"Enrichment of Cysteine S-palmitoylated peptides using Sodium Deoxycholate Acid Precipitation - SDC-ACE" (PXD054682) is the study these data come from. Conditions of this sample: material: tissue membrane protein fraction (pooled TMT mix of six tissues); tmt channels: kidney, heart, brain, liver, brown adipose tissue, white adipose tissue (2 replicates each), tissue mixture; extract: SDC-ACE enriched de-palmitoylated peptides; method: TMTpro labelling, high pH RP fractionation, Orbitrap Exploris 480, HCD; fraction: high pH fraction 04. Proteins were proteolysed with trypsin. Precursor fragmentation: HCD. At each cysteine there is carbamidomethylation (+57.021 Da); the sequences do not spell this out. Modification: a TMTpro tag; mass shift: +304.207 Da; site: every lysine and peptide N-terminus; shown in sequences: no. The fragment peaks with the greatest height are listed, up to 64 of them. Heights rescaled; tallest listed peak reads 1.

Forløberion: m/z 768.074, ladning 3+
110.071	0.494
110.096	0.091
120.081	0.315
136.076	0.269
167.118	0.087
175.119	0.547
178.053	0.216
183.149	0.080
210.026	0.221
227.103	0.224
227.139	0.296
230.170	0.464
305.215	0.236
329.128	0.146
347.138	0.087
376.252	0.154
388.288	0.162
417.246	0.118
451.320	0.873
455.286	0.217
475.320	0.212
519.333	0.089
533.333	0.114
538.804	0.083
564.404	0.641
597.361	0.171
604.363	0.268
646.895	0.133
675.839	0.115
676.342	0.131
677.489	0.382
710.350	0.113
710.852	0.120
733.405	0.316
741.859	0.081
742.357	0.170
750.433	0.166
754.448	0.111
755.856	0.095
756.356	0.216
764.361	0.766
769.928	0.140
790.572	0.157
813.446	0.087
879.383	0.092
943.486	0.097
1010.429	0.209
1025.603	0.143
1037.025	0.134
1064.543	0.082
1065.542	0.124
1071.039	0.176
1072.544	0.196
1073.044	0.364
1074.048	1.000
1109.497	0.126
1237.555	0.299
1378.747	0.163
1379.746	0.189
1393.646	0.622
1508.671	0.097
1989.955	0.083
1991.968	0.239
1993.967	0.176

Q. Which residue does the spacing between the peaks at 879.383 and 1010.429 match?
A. Observed difference: 131.046. Matching residue: methionine (M). Residue mass: 131.040.

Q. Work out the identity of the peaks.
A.
* 764.361 = y6
* 1393.646 = y13
* 175.119 = y1
* 1237.555 = y11
* 305.215 = whole tag
* 455.286 = b3++
* 1010.429 = y8
* 597.361 = b7++
* 769.928 = b10++
* 646.895 = b8++
* 1109.497 = y9
* 417.246 = y3
* 533.333 = b5++
* 1508.671 = y14
* 943.486 = b13++
* 879.383 = y7
* 813.446 = b11++
* 1064.543 = b15++

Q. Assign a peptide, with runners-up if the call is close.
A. GKDGVGAVMDSMELER (very strong, 99%)

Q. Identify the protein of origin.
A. Elongation factor G, mitochondrial (Gfm1, Q8K0D5, Mus musculus), residues 82 to 97.